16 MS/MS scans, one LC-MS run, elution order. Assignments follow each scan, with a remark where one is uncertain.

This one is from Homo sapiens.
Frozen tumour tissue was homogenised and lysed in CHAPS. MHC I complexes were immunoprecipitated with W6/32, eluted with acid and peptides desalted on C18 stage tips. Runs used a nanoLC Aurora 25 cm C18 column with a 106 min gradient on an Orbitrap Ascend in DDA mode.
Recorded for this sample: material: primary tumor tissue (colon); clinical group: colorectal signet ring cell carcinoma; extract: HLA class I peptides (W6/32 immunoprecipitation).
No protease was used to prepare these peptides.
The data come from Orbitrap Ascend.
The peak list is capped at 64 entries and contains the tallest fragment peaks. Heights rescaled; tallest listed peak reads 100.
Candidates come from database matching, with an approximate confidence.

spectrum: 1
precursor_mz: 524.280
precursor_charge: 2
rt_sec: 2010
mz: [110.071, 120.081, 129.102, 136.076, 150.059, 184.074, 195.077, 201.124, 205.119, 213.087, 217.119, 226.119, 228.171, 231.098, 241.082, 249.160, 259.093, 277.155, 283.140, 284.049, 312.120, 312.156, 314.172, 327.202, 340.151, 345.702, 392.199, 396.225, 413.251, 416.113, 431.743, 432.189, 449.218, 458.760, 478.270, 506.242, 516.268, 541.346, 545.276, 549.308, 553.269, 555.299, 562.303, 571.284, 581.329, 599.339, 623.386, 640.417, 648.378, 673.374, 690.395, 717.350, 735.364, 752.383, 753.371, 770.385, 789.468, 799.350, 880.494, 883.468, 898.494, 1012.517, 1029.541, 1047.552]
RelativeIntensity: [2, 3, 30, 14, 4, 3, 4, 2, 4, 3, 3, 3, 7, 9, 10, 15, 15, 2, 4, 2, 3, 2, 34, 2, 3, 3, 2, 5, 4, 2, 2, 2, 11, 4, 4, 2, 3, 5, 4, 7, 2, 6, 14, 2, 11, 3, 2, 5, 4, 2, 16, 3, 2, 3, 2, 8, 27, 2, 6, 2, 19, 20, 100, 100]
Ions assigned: y1 (150.059), y3 (392.199), y4 (449.218), y5 (562.303), y6 (690.395), y6++ (345.702), y7 (789.468), b2 (259.093), b5 (599.339), b8 (898.494), y4-NH3 (432.189), y5-NH3 (545.276), y6-NH3 (673.374), b2-H2O (241.082), b3-H2O (340.151), b5-H2O (581.329), b8-H2O (880.494), a2 (231.098), prec (1047.552), int KIGN (413.251)
Potential peptides:
1) EEVKIGNKM	almost certain
Chemical formula: C44H78N12O15S; Monoisotopic mass: 1046.5430 Da; Organism: Homo sapiens

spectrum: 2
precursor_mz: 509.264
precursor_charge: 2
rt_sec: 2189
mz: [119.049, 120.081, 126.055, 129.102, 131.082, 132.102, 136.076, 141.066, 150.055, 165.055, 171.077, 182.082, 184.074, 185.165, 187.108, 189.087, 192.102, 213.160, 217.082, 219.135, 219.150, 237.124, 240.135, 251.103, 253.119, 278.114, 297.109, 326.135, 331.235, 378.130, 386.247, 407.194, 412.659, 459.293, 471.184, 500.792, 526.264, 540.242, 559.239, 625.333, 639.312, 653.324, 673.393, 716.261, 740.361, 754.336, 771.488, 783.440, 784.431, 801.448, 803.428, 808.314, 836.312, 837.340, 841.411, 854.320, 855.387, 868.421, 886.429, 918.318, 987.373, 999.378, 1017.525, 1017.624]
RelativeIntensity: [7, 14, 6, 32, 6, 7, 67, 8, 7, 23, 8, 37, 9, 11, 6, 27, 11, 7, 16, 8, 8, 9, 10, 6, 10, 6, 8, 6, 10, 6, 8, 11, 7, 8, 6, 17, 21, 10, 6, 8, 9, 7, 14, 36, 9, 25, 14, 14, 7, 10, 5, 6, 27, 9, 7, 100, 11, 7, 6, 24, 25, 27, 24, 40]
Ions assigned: y1 (132.102), y3 (331.235), y4 (459.293), y6 (673.393), y7 (801.448), b2 (217.082), b5 (559.239), b8 (886.429), y7-H2O (783.440), b8-H2O (868.421), a2 (189.087), prec (1017.525)
Potential peptides:
1) SEQDVQKAL	highly likely
Chemical formula: C42H72N12O17; Monoisotopic mass: 1016.5138 Da; Organism: Homo sapiens

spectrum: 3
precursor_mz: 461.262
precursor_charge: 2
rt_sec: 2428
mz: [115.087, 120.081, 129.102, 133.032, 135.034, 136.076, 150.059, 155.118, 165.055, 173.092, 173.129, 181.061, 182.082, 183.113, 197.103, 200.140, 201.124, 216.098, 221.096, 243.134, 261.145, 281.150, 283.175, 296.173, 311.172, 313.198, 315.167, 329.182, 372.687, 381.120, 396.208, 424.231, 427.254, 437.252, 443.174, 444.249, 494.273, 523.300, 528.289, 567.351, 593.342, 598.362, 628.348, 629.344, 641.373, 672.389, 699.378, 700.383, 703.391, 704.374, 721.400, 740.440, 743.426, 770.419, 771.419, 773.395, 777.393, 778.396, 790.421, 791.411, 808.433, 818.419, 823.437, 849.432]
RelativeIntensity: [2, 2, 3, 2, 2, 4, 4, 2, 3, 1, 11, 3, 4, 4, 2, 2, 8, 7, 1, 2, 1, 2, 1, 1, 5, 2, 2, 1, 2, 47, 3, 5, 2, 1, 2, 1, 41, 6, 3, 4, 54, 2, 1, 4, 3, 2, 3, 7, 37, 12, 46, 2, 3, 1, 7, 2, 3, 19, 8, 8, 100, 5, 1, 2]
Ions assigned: y1 (182.082), y2 (281.150), y3 (437.252), y4 (494.273), y5 (593.342), y6 (721.400), y7 (808.433), b2 (201.124), b3 (329.182), b6 (641.373), b7 (740.440), y6-NH3 (704.374), y7-H2O (790.421), y7-NH3 (791.411), y7-NH3++ (396.208), b2-H2O (183.113), b3-H2O (311.172), a2 (173.129), int SQ (216.098), int VGR (313.198), int SQV (315.167), Y immonium (136.076)
Potential peptides:
1) ISQVGRVY	almost certain
Chemical formula: C41H68N12O12; Monoisotopic mass: 920.5080 Da; Organism: Homo sapiens

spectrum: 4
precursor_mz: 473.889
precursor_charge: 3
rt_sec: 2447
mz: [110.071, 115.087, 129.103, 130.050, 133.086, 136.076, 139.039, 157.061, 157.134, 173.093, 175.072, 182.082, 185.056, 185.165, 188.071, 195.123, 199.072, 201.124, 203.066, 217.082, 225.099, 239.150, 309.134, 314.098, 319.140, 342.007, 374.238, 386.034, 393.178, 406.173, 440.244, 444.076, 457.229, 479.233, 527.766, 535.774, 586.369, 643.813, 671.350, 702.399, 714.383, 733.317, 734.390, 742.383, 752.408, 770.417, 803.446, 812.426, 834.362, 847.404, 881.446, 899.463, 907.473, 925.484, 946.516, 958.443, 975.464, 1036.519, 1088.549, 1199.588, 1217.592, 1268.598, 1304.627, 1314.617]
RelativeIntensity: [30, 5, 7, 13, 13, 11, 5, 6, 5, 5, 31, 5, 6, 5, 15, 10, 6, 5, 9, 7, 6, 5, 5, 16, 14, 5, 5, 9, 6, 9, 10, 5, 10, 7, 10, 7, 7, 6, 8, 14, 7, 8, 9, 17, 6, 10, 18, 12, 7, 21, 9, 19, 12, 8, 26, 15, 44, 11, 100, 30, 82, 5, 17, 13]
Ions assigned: y1 (182.082), y2 (319.140), y3 (406.173), y7 (847.404), y8 (975.464), y9 (1088.549), y10 (1217.592), y11 (1304.627), b2 (203.066), y8-NH3 (958.443), y8-H2O++ (479.233), y9-H2O++ (535.774), y10-H2O (1199.588), y11-H2O++ (643.813), b2-H2O (185.056), b3-H2O (314.098), a2 (175.072), int SE-H2O (199.072), int SE (217.082), int SH (225.099), H immonium (110.071), Y immonium (136.076)
Potential peptides:
1) DSELQREGVSHY	almost certain
Chemical formula: C59H90N18O23; Monoisotopic mass: 1418.6426 Da; Organism: Homo sapiens

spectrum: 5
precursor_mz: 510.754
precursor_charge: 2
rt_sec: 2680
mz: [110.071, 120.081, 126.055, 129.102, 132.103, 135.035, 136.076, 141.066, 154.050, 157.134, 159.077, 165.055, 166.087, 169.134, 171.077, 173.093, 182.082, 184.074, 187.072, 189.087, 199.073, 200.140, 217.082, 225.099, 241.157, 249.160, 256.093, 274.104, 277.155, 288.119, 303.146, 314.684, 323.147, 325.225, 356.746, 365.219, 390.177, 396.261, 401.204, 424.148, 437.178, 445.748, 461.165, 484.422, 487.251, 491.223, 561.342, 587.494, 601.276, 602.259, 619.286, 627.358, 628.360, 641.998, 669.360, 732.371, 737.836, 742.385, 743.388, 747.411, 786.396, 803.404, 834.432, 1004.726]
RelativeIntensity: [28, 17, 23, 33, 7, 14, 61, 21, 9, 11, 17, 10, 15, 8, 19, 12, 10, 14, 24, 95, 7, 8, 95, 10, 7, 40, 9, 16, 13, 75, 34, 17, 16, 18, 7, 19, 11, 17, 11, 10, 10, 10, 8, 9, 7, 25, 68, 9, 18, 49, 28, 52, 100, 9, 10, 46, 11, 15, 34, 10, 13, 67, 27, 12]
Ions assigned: y1 (166.087), y3 (365.219), y5 (561.342), y7 (747.411), y8 (834.432), b2 (187.072), b3 (274.104), b3-H2O (256.093), a2 (159.077), F immonium (120.081)
Potential peptides:
1) GESGEPVKAF	highly likely
Chemical formula: C45H69N11O16; Monoisotopic mass: 1019.4924 Da; Organism: Homo sapiens
Likely also present: SEAIQTSHF, charge 2, m/z 510.24; its peaks: b2 (217.082), b3 (288.119), y2 (303.146), y3 (390.177), b4 (401.204), y4 (491.223), y5 (619.286), y6 (732.371), y7 (803.404)

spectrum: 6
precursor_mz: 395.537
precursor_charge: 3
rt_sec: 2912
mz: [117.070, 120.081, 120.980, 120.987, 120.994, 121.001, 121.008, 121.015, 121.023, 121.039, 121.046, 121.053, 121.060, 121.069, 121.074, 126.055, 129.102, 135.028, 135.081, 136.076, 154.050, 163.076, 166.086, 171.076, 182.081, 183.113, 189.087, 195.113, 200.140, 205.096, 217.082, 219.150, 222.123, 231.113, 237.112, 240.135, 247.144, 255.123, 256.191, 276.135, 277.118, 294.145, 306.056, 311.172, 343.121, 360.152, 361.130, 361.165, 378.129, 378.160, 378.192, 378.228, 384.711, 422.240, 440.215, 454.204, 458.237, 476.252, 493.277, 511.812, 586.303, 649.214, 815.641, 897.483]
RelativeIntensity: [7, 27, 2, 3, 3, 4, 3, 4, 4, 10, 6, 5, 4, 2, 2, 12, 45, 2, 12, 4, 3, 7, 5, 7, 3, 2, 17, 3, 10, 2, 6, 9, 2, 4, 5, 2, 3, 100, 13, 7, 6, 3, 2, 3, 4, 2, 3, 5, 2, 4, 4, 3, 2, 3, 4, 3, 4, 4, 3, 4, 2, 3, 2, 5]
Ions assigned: y1 (166.086), y2 (294.145), y3 (422.240), y4 (493.277), y4++ (247.144), y7 (897.483), b2 (217.082), y2-H2O (276.135), y2-NH3 (277.118), y4-NH3 (476.252), a2 (189.087), F immonium (120.081)
Potential peptides:
1) SEAKEFAKQF	almost certain
Chemical formula: C54H81N13O17; Monoisotopic mass: 1183.5873 Da; Organism: Homo sapiens

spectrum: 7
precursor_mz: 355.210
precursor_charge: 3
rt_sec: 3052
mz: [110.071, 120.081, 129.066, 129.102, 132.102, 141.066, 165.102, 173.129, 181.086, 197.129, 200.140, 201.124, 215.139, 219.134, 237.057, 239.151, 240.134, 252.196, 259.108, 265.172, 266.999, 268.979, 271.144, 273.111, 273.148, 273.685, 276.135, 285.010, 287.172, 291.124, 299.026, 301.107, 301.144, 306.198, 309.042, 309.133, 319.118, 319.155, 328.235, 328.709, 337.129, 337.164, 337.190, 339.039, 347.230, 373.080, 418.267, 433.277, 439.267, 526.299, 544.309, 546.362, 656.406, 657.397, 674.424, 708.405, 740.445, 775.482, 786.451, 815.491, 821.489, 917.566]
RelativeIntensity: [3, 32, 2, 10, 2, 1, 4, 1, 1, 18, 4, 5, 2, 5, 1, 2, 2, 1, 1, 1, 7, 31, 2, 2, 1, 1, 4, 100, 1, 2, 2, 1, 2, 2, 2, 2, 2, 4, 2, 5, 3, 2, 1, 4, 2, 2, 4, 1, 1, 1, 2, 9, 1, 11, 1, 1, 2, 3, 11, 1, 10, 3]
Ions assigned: y1 (132.102), y2 (219.134), y3 (347.230), y4 (418.267), y5 (546.362), y5++ (273.685), y6 (674.424), y7 (821.489), y2-H2O (201.124), y5-NH3++ (265.172), y6-H2O (656.406), y6-NH3 (657.397), y6-H2O++ (328.709), a2 (215.139), int AKS (287.172), int KAK (328.235), F immonium (120.081)
Potential peptides:
1) ELFQKAKSL	almost certain
Chemical formula: C49H82N12O14; Monoisotopic mass: 1062.6073 Da; Organism: Homo sapiens

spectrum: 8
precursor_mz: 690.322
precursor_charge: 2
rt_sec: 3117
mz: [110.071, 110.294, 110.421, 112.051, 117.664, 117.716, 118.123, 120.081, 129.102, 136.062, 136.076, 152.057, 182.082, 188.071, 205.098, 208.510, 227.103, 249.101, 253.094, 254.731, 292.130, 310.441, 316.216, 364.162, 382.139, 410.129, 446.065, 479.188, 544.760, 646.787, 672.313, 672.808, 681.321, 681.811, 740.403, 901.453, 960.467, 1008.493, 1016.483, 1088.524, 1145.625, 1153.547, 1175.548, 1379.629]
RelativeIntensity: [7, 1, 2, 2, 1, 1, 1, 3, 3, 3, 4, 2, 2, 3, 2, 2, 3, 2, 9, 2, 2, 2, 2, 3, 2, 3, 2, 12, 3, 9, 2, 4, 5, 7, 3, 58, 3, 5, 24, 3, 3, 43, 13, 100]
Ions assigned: y1 (205.098), y2 (292.130), y7 (901.453), y8 (1016.483), y9 (1153.547), b2 (227.103), b3 (364.162), b4 (479.188), b8 (960.467), b9 (1088.524), b9++ (544.760), b10 (1175.548), prec-H2O++ (681.321), prec-NH3++ (681.811), prec (1379.629), int HD (253.094), int EHD (382.139), H immonium (110.071)
Potential peptides:
1) PEHDPIRDQSW	almost certain
Chemical formula: C60H86N18O20; Monoisotopic mass: 1378.6266 Da; Organism: Homo sapiens

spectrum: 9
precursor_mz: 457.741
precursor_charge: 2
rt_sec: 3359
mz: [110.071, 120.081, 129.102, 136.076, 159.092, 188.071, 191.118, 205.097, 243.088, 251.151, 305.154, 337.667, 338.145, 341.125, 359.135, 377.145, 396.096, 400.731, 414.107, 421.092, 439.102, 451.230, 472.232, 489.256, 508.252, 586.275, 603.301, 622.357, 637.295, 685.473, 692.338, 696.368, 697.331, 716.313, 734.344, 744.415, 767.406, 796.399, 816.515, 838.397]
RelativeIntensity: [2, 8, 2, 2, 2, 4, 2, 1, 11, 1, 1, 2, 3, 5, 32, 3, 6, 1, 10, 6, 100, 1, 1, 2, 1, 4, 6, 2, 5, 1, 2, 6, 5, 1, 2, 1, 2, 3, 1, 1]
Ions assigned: y6 (696.368), y7 (767.406), b5 (603.301), a2 (191.118), F immonium (120.081)
Potential peptides:
1) FAQQQPPV	more likely than not
Likely also present: AEHLGEMNRQW, charge 3, m/z 457.55; its peaks: y1 (205.097), b3 (338.145), b4 (451.230), y3 (489.256), b5 (508.252), b6 (637.295), y5 (734.344)

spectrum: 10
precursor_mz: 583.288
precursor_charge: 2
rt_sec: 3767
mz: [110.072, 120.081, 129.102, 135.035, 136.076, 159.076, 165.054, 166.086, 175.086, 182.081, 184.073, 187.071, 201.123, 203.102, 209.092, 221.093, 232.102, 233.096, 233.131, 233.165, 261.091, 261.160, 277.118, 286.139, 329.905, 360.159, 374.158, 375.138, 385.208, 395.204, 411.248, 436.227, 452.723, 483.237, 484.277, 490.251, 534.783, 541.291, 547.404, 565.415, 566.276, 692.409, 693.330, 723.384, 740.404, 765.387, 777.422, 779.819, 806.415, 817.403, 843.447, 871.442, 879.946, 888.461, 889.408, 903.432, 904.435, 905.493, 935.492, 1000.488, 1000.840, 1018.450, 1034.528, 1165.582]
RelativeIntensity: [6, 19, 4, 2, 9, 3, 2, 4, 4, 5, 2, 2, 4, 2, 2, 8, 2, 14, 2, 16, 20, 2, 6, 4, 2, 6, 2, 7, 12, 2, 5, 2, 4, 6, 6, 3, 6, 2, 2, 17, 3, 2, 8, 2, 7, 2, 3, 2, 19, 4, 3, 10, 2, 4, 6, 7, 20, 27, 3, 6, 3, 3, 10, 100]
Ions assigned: y1 (166.086), y5 (693.330), y6 (806.415), y8 (1034.528), b2 (261.091), b3 (360.159), b7 (871.442), b7++ (436.227), b8 (1000.488), y2-H2O (277.118), y7-NH3 (888.461), a2 (233.096), a7 (843.447), F immonium (120.081)
Potential peptides:
1) MEVIRNQEF	almost certain
Chemical formula: C50H80N14O16S; Monoisotopic mass: 1164.5597 Da

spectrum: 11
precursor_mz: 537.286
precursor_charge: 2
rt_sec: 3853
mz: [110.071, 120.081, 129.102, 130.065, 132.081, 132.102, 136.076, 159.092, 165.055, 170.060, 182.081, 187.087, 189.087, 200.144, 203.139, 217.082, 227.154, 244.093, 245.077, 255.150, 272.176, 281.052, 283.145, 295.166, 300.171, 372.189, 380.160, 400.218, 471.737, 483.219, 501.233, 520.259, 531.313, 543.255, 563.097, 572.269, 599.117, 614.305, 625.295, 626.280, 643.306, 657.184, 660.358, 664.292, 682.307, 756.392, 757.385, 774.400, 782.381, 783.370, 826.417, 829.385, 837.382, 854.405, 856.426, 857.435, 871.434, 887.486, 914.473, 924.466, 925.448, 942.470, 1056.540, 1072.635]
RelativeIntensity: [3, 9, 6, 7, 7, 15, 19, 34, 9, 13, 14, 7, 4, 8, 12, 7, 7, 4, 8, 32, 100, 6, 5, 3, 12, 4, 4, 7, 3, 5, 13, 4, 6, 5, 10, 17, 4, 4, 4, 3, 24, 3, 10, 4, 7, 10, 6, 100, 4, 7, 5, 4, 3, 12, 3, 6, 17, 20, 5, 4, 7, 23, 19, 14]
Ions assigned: y1 (132.102), y2 (203.139), y5 (531.313), y6 (660.358), y7 (774.400), y8 (887.486), b2 (300.171), b4 (543.255), b7 (871.434), b8 (942.470), b8++ (471.737), y7-H2O (756.392), b6-H2O (782.381), b6-NH3 (783.370), b7-NH3 (854.405), b8-H2O (924.466), b8-NH3 (925.448), a2 (272.176), a8 (914.473), int NE (244.093), int NEK (372.189), int KEAA (400.218), int NEKE (501.233), W immonium (159.092)
Potential peptides:
1) WINEKEAAL	almost certain
Chemical formula: C49H76N12O15; Monoisotopic mass: 1072.5553 Da; Organism: Homo sapiens

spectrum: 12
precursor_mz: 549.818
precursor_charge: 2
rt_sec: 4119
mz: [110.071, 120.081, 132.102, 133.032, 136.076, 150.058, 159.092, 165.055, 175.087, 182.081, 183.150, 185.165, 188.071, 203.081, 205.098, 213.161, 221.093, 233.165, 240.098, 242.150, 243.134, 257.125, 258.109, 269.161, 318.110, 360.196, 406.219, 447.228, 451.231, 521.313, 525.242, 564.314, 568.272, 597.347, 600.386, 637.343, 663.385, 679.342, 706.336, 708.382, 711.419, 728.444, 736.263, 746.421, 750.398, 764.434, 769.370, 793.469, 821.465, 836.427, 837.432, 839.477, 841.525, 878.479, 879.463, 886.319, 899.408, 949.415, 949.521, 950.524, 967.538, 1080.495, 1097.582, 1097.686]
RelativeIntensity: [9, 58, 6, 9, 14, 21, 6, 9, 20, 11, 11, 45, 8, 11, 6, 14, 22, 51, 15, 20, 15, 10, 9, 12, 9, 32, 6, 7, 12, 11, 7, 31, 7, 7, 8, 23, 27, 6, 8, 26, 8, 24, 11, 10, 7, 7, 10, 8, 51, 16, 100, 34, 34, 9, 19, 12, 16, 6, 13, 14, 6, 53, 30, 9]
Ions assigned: y1 (132.102), y5 (600.386), y6 (728.444), y7 (841.525), b2 (258.109), b7 (839.477), b8 (967.538), y2-H2O (242.150), y2-NH3 (243.134), y6-NH3 (711.419), b2-H2O (240.098), b5-H2O (637.343), b6-H2O (708.382), b7-H2O (821.465), b8-H2O (949.521), b8-H2O isotope (950.524)
Potential peptides:
1) EQIQRALQL	almost certain
Chemical formula: C47H83N15O15; Monoisotopic mass: 1097.6193 Da; Organism: Homo sapiens

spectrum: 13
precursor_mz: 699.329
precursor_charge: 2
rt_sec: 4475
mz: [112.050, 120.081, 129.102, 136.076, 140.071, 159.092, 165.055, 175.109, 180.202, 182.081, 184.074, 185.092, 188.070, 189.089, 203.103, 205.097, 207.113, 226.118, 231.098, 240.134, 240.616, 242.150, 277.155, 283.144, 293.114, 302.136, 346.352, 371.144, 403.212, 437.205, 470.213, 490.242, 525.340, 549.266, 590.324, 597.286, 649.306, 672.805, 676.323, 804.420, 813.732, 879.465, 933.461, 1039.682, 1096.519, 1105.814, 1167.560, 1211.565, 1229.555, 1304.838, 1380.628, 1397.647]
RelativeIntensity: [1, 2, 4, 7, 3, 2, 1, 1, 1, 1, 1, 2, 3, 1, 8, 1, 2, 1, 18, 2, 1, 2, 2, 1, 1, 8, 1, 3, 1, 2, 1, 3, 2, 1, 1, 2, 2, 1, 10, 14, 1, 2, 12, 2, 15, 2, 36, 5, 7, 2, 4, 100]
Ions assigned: y1 (205.097), y3 (490.242), y4 (676.323), y5 (804.420), y6 (933.461), y7 (1096.519), y8 (1167.560), b2 (231.098), b3 (302.136), b9++ (597.286), a2 (203.103), prec (1397.647), int YE (293.114), Y immonium (136.076), W immonium (159.092)
Potential peptides:
1) TEAYEKWREW	almost certain
Chemical formula: C65H88N16O19; Monoisotopic mass: 1396.6412 Da; Organism: Homo sapiens

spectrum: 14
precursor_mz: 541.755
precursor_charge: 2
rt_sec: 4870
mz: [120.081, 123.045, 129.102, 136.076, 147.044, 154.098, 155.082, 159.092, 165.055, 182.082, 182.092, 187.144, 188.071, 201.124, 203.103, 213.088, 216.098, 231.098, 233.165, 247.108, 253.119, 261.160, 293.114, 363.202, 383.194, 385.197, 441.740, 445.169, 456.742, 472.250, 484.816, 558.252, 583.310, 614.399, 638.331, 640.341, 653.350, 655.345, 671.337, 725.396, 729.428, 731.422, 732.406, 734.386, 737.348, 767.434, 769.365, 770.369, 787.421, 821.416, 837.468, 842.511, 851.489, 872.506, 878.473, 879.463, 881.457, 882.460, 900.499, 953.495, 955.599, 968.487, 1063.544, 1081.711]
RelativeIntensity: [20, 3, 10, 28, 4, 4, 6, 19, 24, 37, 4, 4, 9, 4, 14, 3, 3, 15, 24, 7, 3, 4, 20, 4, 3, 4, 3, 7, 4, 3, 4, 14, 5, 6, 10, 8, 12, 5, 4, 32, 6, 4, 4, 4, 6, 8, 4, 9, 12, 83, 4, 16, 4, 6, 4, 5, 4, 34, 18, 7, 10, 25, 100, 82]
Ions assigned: y1 (182.082), b2 (216.098), b4 (445.169), b5 (558.252), b6 (671.337), y2-H2O (293.114), Y immonium (136.076)
Potential peptides:
1) NTDNLLTEY	highly likely
Chemical formula: C46H71N11O19; Monoisotopic mass: 1081.4928 Da; Organism: Homo sapiens

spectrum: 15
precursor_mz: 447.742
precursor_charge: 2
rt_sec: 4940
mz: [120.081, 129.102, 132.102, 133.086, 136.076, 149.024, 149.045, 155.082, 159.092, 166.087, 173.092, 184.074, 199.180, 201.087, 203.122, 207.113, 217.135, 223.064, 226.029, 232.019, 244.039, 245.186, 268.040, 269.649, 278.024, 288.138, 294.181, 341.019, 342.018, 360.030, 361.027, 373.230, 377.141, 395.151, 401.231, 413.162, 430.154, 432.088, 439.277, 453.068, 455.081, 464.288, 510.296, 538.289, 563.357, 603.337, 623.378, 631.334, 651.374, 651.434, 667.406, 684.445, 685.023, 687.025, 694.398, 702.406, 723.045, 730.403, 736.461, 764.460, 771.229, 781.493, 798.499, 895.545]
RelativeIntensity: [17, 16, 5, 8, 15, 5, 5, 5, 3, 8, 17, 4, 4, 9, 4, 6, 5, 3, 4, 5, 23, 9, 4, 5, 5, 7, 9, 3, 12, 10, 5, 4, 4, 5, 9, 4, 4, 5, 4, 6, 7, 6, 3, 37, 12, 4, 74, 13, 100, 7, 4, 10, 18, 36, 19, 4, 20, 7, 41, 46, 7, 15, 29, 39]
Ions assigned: y1 (166.087), y2 (294.181), y4 (464.288), y5 (563.357), y6 (694.398), b2 (201.087), a2 (173.092), F immonium (120.081)
Potential peptides:
1) AEMVGIKF	highly likely
Chemical formula: C41H67N9O11S; Monoisotopic mass: 893.4681 Da; Organism: Homo sapiens

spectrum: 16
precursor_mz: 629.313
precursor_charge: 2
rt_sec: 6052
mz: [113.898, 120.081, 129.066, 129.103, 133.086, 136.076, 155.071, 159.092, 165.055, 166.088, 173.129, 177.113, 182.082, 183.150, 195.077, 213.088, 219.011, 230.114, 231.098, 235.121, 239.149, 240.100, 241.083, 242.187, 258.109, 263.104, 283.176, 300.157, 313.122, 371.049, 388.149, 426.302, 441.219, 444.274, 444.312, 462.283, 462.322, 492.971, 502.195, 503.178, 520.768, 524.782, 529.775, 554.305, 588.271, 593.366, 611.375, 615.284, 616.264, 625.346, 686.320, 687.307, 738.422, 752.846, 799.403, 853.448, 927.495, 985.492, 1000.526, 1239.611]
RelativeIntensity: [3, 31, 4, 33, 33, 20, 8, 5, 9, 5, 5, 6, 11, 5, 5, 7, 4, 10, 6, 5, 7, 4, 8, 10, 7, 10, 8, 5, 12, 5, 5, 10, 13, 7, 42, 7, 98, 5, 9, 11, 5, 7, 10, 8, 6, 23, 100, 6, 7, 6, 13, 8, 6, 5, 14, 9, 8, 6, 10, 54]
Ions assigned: y1 (182.082), y2 (313.122), y3 (441.219), y4 (554.305), y5 (625.346), y6 (738.422), y7 (853.448), y8 (1000.526), b2 (258.109), b2-H2O (240.100), b2-NH3 (241.083), b3-NH3 (388.149), b4-H2O (502.195), b4-NH3 (503.178), b5-H2O (615.284), b5-NH3 (616.264), b6-H2O (686.320), b6-NH3 (687.307), b7-H2O (799.403), b8-H2O (927.495), b9-H2O++ (529.775), a2 (230.114), int DLA (300.157), F immonium (120.081), Y immonium (136.076)
Potential peptides:
1) QEFDLALKMY	almost certain
Chemical formula: C58H88N12O17S; Monoisotopic mass: 1256.6111 Da; Organism: Homo sapiens